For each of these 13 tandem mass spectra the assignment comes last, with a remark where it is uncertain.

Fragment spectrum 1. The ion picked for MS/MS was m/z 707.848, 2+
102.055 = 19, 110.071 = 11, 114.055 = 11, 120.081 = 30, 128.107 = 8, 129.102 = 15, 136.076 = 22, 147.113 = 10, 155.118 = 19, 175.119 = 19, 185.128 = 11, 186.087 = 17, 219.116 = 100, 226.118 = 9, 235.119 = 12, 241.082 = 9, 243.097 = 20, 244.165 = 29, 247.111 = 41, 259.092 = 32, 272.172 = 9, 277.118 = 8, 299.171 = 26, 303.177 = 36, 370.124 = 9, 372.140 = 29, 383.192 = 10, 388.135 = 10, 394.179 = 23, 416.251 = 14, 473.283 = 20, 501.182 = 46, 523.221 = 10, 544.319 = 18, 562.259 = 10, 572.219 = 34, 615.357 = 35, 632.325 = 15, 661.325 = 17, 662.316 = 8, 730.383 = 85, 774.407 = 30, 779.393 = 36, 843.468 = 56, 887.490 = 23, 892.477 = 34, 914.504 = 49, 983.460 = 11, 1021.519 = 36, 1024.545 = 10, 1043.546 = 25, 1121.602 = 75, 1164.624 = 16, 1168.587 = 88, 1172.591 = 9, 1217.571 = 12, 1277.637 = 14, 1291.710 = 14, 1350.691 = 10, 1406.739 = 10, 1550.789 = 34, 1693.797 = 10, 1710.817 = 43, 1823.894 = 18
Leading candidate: M(ox)VFELFTDTAPK [0.75]
Fragment ions:
102.055,E immonium
120.081,F immonium
129.102,y1-H2O
147.113,y1
219.116,a2
244.165,y2
247.111,b2
394.179,b3
416.251,y4
523.221,b4
632.325,y6
779.393,y7
892.477,y8
1021.519,y9
1168.587,y10

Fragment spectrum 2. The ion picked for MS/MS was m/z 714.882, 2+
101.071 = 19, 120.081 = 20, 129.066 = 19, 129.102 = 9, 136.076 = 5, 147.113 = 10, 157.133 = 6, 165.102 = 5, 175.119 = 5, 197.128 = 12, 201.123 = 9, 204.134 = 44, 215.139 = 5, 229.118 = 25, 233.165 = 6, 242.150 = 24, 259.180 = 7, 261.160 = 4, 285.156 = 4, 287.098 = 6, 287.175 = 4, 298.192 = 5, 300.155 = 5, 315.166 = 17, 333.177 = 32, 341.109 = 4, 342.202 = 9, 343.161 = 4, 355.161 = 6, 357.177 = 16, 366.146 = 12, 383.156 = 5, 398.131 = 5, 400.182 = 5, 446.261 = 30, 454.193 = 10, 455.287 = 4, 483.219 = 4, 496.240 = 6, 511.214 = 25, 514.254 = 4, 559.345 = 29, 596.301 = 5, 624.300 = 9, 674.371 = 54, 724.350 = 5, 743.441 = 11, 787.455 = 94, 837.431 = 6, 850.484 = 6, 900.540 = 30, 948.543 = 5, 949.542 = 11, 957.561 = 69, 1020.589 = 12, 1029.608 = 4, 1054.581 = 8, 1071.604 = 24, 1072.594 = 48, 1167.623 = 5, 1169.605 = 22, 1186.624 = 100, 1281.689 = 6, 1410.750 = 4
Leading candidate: GALDN(deam)GLLDLLEGK [0.95]
Intensity explained: 65%; Residues whose order the peaks leave open: G1-A2
Fragment ions:
101.071,a2
129.066,b2
129.102,y1-H2O
147.113,y1
201.123,internal LD-CO
204.134,y2
229.118,internal LD
242.150,b3
300.155,internal ALD
315.166,y3-H2O
333.177,y3
342.202,internal LLD
357.177,b4
446.261,y4
454.193,b5-H2O
455.287,internal LLDL
511.214,b6-H2O
559.345,y5
624.300,b7-H2O
674.371,y6
787.455,y7
900.540,y8
957.561,y9
1054.581,y10-H2O
1072.594,y10
1169.605,y11-H2O

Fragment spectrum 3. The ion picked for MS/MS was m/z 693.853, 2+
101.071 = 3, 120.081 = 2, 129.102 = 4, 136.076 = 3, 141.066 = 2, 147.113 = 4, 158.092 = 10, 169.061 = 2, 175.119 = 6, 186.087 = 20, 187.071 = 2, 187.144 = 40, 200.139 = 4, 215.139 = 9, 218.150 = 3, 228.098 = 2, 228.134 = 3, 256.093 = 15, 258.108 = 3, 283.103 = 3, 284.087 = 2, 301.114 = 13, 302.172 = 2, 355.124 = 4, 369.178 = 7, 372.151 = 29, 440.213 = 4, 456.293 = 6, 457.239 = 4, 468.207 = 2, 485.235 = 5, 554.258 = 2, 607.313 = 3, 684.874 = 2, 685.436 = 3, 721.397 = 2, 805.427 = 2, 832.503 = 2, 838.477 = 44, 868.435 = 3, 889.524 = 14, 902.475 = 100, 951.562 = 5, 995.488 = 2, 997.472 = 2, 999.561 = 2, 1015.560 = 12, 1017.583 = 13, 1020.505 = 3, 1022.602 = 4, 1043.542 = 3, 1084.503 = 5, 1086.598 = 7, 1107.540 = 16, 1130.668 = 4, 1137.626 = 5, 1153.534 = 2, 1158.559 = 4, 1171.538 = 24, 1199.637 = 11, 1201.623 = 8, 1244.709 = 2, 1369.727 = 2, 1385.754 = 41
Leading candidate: NADALPQM(ox)ELIR [0.75]
Fragment ions:
101.071,Q immonium
158.092,a2
169.061,b2-NH3
175.119,y1
186.087,b2
258.108,internal ADA
283.103,b3-H2O
284.087,b3-NH3
301.114,b3
355.124,b4-NH3
372.151,b4
457.239,a5
468.207,b5-NH3
485.235,b5
805.427,y6
838.477,y7-CH4SO
902.475,y7
951.562,y8-CH4SO
1015.560,y8
1022.602,y9-CH4SO
1086.598,y9
1137.626,y10-CH4SO
1201.623,y10

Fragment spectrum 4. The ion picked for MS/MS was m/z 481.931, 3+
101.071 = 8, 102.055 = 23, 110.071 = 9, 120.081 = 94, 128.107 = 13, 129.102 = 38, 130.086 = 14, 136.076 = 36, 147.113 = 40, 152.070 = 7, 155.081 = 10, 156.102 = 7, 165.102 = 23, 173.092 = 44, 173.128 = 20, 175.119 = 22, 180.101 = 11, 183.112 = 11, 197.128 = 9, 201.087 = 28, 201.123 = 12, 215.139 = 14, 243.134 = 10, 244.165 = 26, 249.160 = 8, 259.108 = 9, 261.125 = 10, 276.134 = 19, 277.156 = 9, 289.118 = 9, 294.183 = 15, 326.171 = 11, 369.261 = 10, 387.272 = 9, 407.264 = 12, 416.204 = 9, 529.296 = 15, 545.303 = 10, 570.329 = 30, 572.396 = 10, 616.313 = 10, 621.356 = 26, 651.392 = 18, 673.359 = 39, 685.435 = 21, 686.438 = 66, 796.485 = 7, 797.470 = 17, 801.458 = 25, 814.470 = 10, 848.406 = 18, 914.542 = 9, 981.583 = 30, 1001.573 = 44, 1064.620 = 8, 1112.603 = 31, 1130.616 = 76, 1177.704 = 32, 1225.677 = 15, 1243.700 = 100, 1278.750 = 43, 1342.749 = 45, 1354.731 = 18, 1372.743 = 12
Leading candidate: AEIESLKQELQR [0.75]
Fragment ions:
101.071,Q immonium
102.055,E immonium
173.092,a2
175.119,y1
201.087,b2
545.303,y4
673.359,y5
801.458,y6
914.542,y7
1001.573,y8
1112.603,y9-H2O
1130.616,y9
1243.700,y10
1354.731,y11-H2O
1372.743,y11

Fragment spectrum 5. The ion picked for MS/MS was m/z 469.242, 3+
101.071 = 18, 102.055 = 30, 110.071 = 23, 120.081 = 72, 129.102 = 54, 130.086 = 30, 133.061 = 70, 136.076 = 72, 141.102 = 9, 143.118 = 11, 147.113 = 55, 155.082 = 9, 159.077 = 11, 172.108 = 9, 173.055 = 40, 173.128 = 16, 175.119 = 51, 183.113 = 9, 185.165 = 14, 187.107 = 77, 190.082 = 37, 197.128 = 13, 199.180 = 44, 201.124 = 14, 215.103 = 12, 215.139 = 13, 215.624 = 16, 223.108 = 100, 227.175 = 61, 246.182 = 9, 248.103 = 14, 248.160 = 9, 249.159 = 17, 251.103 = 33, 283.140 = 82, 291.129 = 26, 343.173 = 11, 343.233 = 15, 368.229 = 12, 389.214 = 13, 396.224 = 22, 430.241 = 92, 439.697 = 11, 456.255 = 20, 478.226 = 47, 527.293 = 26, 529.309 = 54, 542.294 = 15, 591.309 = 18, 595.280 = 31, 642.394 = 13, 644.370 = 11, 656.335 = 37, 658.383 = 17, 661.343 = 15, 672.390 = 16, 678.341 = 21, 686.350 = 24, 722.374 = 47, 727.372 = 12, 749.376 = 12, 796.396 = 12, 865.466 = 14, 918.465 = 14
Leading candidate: RADIAEASLSSER via the M+1 peak [0.90]
Intensity explained: 16%; Residues whose order the peaks leave open: R1-D3, S10-E12
Fragment ions:
102.055,E immonium
175.119,y1
343.173,b3
456.255,b4
478.226,y4
527.293,b5
591.309,y5
656.335,b6
678.341,y6
727.372,b7
749.376,y7
796.396,b8-H2O

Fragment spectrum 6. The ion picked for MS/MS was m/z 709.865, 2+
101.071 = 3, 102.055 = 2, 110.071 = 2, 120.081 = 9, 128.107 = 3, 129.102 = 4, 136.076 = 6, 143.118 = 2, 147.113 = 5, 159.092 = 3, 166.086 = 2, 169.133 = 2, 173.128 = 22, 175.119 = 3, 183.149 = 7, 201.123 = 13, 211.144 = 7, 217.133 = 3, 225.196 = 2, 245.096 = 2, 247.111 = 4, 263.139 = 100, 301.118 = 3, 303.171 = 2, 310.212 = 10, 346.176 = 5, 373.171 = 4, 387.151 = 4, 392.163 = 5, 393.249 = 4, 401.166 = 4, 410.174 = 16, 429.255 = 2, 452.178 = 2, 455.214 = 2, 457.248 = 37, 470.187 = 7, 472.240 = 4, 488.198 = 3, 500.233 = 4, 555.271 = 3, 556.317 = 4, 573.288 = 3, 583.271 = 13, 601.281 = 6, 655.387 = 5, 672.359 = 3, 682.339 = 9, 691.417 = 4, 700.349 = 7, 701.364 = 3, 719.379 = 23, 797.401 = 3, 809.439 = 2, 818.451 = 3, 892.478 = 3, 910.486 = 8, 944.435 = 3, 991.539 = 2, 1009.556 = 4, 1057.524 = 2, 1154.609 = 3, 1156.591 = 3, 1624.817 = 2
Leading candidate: TVGDDIVPLVM(ox)PF [0.99]
Intensity explained: 79%; Residues whose order the peaks leave open: T1-V2, G3-D4
Fragment ions:
120.081,F immonium
166.086,y1
173.128,a2
183.149,internal PL-CO
201.123,b2
211.144,internal PL
245.096,internal M(ox)P
247.111,internal VM(ox)
263.139,y2
310.212,internal IVP
346.176,y3-CH4SO
373.171,b4
387.151,internal VGDD
392.163,y3-H2O
401.166,internal GDDI
410.174,y3
457.248,internal PLVM(ox)
470.187,b5-H2O
488.198,b5
573.288,a6
583.271,b6-H2O
601.281,b6
672.359,a7
682.339,b7-H2O
700.349,b7
719.379,y6
797.401,b8
818.451,y7
892.478,b9-H2O
910.486,b9
991.539,b10-H2O
1009.556,b10
1154.609,y11-CH4SO
1156.591,b11

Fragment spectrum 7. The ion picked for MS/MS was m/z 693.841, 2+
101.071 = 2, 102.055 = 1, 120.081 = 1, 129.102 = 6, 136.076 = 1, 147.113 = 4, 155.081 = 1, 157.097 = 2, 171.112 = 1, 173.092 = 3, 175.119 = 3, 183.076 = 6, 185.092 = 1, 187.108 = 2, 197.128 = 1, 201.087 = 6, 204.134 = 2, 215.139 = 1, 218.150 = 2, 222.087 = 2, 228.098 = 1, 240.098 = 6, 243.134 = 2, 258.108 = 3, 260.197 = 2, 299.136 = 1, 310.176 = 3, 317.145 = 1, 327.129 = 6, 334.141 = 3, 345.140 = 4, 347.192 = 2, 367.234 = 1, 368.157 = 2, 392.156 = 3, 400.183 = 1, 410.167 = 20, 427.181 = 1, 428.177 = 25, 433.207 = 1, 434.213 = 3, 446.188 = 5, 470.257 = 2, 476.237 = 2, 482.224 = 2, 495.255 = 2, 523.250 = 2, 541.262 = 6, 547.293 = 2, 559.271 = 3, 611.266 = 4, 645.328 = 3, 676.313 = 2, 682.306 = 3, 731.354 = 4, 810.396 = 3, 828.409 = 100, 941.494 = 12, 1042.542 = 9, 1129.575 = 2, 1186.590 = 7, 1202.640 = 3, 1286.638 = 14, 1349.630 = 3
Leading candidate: (ac)-ASGSTIPSPAEEAK [0.80]
Fragment ions:
102.055,E immonium
129.102,y1-H2O
147.113,y1
157.097,internal PS-CO
173.092,a2
183.076,b2-H2O
185.092,internal PS
197.128,internal TI-H2O
201.087,b2
215.139,internal TI
218.150,y2
240.098,b3-H2O
258.108,b3
317.145,a4
327.129,b4-H2O
345.140,b4
347.192,y3
427.181,internal PAEE
428.177,b5-H2O
446.188,b5
476.237,y4
482.224,internal PSPAE
541.262,b6-H2O
559.271,b6
611.266,internal PSPAEE
731.354,y7
810.396,y8-H2O
828.409,y8
941.494,y9
1042.542,y10
1129.575,y11
1186.590,y12

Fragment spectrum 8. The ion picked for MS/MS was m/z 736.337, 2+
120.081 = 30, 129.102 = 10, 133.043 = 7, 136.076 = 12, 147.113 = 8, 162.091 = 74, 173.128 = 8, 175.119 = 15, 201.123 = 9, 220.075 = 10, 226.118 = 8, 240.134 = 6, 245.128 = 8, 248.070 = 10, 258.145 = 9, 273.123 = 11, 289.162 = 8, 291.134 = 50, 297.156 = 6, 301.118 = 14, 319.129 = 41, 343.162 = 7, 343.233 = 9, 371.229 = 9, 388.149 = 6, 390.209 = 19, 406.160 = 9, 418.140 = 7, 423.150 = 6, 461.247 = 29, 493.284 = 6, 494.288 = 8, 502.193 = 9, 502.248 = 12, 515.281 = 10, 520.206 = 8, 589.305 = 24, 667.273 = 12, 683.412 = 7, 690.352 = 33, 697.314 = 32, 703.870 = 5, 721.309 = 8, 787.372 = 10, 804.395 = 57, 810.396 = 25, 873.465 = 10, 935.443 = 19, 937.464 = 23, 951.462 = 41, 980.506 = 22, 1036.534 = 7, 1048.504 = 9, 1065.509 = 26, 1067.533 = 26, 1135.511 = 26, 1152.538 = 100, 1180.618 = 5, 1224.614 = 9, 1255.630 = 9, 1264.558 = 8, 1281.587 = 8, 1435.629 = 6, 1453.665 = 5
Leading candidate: C(cam)SSTVNM(ox)LTDSLK [0.45]
Fragment ions:
129.102,y1-H2O
133.043,a1
147.113,y1
220.075,a2
248.070,b2
418.140,b4-H2O
873.465,y8-CH4SO
937.464,y8
1036.534,y9
1224.614,y11

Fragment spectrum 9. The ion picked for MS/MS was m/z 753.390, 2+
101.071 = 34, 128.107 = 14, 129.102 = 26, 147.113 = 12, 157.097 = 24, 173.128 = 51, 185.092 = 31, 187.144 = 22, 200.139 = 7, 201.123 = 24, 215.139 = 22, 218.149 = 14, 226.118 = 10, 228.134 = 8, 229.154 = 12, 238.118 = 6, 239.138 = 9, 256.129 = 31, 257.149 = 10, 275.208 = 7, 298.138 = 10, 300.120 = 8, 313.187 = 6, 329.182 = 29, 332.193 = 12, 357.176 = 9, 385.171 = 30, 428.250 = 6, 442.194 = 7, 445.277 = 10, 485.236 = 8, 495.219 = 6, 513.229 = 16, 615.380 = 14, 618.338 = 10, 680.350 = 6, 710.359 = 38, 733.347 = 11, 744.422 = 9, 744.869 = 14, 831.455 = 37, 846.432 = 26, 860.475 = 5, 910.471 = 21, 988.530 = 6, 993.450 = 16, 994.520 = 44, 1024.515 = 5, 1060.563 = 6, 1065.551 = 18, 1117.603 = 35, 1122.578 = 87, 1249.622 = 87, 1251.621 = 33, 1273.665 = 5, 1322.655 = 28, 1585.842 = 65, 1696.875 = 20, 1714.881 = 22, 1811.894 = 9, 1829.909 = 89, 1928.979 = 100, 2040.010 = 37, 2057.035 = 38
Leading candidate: (ac)-ITPQNPM(ox)AITYAK [0.35]
Fragment ions:
101.071,Q immonium
128.107,a1
129.102,y1-H2O
147.113,y1
200.139,y2-H2O
201.123,y2-NH3
218.149,y2
229.154,a2
239.138,b2-H2O
257.149,b2
744.869,precursor-NH3++
910.471,y8
1024.515,b9
1249.622,y11

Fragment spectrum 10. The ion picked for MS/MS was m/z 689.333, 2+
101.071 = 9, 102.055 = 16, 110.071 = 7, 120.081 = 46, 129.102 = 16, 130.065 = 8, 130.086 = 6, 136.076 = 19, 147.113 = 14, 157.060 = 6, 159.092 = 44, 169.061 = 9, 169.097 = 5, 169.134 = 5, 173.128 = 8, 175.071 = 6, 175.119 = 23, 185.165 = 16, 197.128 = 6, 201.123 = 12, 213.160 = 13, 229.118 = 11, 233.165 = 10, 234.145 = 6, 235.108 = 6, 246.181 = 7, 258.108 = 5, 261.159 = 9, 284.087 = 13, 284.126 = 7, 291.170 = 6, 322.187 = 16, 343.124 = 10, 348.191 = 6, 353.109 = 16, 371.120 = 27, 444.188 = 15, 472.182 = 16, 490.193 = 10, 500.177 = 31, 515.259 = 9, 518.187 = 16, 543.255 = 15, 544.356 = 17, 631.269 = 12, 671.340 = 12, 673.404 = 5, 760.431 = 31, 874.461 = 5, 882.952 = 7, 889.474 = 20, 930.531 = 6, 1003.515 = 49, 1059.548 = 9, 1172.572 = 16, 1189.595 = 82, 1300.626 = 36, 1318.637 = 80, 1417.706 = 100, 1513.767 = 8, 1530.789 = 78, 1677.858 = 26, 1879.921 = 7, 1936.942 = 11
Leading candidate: (ac)-NFAEVGGGVLGC(cam)R [0.25]
Fragment ions:
102.055,E immonium
120.081,F immonium
157.060,b1
175.119,y1
874.461,y9
1003.515,y10

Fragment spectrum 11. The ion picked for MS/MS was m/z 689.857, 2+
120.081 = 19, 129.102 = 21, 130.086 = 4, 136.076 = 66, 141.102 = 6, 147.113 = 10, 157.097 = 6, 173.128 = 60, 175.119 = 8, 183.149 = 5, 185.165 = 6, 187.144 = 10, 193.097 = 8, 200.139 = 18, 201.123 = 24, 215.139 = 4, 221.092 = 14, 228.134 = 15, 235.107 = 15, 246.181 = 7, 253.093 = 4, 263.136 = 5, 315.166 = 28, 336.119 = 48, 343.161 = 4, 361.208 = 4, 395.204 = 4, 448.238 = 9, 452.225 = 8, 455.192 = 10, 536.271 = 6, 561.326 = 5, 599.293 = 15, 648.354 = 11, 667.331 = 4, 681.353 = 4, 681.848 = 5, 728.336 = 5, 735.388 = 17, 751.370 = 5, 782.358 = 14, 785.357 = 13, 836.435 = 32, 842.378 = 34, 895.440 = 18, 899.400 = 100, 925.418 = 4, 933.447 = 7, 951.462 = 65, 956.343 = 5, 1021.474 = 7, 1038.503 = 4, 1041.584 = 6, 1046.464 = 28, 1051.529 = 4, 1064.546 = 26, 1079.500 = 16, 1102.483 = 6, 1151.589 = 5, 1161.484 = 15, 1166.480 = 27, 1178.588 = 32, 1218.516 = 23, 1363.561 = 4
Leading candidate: SLNLDTSSLSDVK [0.99]
Intensity explained: 36%; Residues whose order the peaks leave open: S1-L2
Fragment ions:
129.102,y1-H2O
130.086,y1-NH3
147.113,y1
173.128,a2
201.123,b2
246.181,y2
315.166,b3
343.161,internal NLD
361.208,y3
448.238,y4
561.326,y5
648.354,y6
735.388,y7
836.435,y8
933.447,y9-H2O
951.462,y9
1064.546,y10
1178.588,y11

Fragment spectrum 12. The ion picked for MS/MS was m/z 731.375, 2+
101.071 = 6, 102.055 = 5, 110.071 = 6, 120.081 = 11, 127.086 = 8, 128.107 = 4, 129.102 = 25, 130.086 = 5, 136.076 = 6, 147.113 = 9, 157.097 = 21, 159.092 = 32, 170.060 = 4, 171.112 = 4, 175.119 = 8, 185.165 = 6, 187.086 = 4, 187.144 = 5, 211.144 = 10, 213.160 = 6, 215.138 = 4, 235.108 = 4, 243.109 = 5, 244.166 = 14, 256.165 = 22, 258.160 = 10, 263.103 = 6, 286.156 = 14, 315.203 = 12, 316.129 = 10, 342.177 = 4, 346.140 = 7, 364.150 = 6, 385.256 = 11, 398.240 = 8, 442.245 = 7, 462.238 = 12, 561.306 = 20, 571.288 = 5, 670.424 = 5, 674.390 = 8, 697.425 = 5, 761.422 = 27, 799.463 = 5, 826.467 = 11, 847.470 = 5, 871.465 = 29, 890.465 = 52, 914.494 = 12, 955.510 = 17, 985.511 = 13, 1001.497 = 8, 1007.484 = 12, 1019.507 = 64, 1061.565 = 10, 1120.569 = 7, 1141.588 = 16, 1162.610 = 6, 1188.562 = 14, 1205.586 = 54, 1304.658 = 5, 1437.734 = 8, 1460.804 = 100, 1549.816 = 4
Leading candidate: GVVWEESIVM(ox)APK via the M+1 peak [0.99]
Intensity explained: 61%; Residues whose order the peaks leave open: G1-V2
Fragment ions:
102.055,E immonium
129.102,a2
130.086,y1-NH3
147.113,y1
157.097,b2
159.092,W immonium
185.165,internal IV-CO
213.160,internal IV
244.166,y2
256.165,b3
258.160,internal VW-CO
286.156,internal VW
315.203,y3
316.129,internal WE
398.240,y4-CH4SO
442.245,b4
462.238,y4
561.306,y5
571.288,b5
674.390,y6
697.425,y7-CH4SO
761.422,y7
826.467,y8-CH4SO
890.465,y8
955.510,y9-CH4SO
1001.497,y9-H2O
1019.507,y9
1141.588,y10-CH4SO
1188.562,y10-NH3
1205.586,y10
1304.658,y11

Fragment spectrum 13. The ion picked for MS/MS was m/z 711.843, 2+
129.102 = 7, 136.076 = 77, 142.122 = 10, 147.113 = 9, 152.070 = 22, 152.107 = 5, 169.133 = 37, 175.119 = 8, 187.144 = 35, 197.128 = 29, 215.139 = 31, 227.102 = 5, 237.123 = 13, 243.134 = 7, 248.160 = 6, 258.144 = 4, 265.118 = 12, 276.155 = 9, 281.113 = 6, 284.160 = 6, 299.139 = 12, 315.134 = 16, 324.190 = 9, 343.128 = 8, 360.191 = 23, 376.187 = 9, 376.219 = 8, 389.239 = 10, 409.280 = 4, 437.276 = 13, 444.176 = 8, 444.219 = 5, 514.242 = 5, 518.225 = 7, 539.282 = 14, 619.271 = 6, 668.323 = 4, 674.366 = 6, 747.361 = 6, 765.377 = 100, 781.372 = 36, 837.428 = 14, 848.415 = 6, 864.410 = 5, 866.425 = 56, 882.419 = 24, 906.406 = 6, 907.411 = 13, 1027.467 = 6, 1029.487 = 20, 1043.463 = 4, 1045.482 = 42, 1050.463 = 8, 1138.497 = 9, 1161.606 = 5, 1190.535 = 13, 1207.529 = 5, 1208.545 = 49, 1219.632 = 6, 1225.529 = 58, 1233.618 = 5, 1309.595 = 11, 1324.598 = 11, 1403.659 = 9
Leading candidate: LTYYTP(ox)EYQTK [0.60]
Fragment ions:
129.102,y1-H2O
136.076,Y immonium
147.113,y1
187.144,a2
197.128,b2-H2O
215.139,b2
237.123,internal TY-CO
248.160,y2
265.118,internal TY
360.191,b3-H2O
376.219,y3
514.242,y8-H2O++
539.282,y4
668.323,y5
781.372,y6
864.410,y7-H2O
882.419,y7
1027.467,y8-H2O
1045.482,y8
1190.535,y9-H2O
1208.545,y9
1309.595,y10

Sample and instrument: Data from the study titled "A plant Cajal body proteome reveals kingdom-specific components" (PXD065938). In terms of species, the sample is from Nicotiana benthamiana. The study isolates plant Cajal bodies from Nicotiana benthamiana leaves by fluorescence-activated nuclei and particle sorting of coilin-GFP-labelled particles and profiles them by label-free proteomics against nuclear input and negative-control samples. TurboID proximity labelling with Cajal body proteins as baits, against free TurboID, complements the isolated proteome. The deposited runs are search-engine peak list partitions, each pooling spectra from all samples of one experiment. Digestion of the proteins employed trypsin. Multiply charged fragments may be listed at their singly charged m/z, since the data were charge-deconvoluted.